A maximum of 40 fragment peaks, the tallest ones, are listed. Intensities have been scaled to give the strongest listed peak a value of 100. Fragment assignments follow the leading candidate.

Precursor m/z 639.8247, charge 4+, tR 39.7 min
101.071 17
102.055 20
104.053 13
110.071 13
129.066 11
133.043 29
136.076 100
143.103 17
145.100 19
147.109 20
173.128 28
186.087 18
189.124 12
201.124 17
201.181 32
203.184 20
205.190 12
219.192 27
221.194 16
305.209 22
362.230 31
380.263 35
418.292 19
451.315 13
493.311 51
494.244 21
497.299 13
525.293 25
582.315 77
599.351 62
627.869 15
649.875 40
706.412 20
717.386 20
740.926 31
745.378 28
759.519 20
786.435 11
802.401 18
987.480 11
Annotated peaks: y2 +LG 189.124, b1 +(+304.21)-G 362.230, b2 +Y 525.293, b3 +G 582.315, b4 +Y 745.378, b5 +G 802.401, b7 +QG 987.480, a2 497.299, a4 717.386, int. GAG 186.087, immonium Q 101.071, immonium E 102.055, immonium M 104.053, immonium Y 136.076, cleaved tag 305.209
Interpretation: (+304.21)-GYGYGQGAGTLSMDK(+304.21)GESLG - probable, 90%
Share of listed intensity explained: 41%; Cleavages seen: 7 of 19; Protein's organism: Capra hircus; Order not fixed by the main ion series: Q6-G7, A8-S18, L19-G20

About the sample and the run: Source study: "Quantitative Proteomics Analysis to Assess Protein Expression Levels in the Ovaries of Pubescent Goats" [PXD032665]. This one is from Capra hircus. Recorded for this sample: strain: Anhui white goat; material: ovary; itraq mix: prepubertal and pubertal ovaries. The peptides result from digestion with trypsin. Instrument used: Q Exactive HF.